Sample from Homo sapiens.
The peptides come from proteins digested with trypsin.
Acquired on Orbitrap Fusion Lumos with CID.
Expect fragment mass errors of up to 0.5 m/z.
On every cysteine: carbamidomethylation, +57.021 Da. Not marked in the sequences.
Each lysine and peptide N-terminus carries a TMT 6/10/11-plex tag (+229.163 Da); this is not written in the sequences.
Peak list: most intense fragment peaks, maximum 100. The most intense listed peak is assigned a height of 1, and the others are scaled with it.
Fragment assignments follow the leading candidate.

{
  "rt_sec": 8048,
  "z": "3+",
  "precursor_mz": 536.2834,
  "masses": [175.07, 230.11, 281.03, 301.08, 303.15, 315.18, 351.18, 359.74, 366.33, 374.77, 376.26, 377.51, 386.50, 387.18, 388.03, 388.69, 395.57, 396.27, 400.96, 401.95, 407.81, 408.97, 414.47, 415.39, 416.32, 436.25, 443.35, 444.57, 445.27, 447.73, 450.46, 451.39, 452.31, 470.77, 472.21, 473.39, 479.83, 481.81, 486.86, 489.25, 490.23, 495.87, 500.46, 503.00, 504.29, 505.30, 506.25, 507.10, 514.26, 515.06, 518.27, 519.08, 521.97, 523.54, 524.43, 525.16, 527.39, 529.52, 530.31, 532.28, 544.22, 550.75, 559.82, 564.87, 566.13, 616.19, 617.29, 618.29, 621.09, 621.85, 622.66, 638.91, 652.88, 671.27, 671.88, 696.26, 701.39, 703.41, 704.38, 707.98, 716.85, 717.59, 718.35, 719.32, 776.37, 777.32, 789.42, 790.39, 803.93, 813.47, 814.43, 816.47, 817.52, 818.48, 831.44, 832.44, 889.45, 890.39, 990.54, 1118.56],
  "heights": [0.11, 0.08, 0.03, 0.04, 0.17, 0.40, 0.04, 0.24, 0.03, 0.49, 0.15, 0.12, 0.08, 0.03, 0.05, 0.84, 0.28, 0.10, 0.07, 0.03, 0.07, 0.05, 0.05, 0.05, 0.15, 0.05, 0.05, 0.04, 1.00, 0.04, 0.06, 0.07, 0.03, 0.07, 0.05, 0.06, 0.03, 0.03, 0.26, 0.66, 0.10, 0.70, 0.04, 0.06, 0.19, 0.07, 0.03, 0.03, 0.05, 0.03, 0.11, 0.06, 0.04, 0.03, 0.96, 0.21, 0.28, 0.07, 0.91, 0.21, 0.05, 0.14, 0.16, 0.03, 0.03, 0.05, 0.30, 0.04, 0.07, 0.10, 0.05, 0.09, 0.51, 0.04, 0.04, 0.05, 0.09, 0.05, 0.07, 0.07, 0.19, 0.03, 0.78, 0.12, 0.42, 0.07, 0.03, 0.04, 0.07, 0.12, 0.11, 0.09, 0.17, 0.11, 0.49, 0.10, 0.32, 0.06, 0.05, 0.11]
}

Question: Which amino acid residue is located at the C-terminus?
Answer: R = arginine.

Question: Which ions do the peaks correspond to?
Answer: 445.27 = b6^2+, 530.31 = p-H2O^3+, 388.69 = b5^2+, 718.35 = y5, 495.87 = b7^2+, 489.25 = y3, 652.88 = b9^2+, 831.44 = y6, 776.37 = b5, 315.18 = b4^2+, 889.45 = b6, 617.29 = y4, 486.86 = b7-H2O^2+, 359.74 = y5^2+, 532.28 = b3, 504.29 = a3, 716.85 = b10^2+, 303.15 = y2, 559.82 = b8^2+, 416.32 = y6^2+, 550.75 = b8-H2O^2+, 813.47 = y6-H2O, 719.32 = y5 isotope, 175.07 = y1, 1118.56 = b8, 832.44 = y6 isotope, 490.23 = y3 isotope, 777.32 = b5 isotope, 890.39 = b6 isotope, 472.21 = y3-NH3, 990.54 = b7, 514.26 = b3-H2O, 618.29 = y4 isotope

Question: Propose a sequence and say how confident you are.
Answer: MGNPFLTQWQR, 0.99

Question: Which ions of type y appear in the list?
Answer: y1, y2, y3, y4, y5 and y6.

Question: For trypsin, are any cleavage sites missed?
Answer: No site was missed.